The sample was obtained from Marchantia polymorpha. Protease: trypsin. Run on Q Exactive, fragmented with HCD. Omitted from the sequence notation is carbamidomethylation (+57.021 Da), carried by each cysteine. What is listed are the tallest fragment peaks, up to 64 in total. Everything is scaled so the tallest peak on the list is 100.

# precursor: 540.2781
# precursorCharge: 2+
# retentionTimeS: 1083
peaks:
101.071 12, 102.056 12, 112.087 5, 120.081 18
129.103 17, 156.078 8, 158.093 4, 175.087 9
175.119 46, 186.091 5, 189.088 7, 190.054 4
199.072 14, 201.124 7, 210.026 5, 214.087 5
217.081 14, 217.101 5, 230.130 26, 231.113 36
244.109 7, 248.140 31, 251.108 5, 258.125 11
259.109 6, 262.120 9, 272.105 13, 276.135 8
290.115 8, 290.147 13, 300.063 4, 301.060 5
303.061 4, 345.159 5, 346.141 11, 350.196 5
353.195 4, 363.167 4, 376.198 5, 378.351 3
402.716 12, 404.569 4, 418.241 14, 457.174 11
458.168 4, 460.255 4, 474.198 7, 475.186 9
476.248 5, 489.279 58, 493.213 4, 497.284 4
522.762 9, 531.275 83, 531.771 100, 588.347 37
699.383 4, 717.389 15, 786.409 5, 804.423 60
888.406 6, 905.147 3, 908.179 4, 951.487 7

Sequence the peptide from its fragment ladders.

Precursor (2+) at m/z 540.2781: neutral mass 1078.542 Da.

The y-ion series, read from the C-terminus, with a start of 19.018 (water plus a proton):
y1 175.119: +156.101 = R
y2 290.147: +115.028 = D
y3 418.241: +128.094 = K
y4 489.279: +71.038 = A
y5 588.347: +99.068 = V
y6 717.389: +129.042 = E
y7 804.423: +87.034 = S
y8 951.487: +147.064 = F
Intact peptide (MH+) less the final y ion: 128.06 = Q

b series, read from the N-terminus, starting from a proton (1.007):
b2 276.135: +275.128 = maybe F + Q, or K + M(+15.99); order not shown
b3 363.167: +87.032 = S

We match the spectrum to QFSEVAKDR, calculated mass 1078.541 Da.

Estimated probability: 99%
Assigned peaks: 101.07 a1, 102.06 E immonium, 112.09 R-NH3 immonium, 120.08 F immonium, 158.09 y1-NH3, 175.12 y1, 189.09 SE-CO internal, 199.07 SE-H2O internal, 217.08 SE internal, 248.14 a2, 258.13 b2-H2O, 259.11 b2-NH3, 276.14 b2, 290.15 y2, 345.16 b3-H2O, 346.14 b3-NH3, 350.20 y6-H2O++, 363.17 b3, 402.72 y7++, 418.24 y3, 474.20 b4-H2O, 475.19 b4-NH3, 476.25 y8++, 489.28 y4, 531.28 p-H2O++, 531.77 p-NH3++, 588.35 y5, 699.38 y6-H2O, 717.39 y6, 786.41 y7-H2O, 804.42 y7, 888.41 b8-NH3, 951.49 y8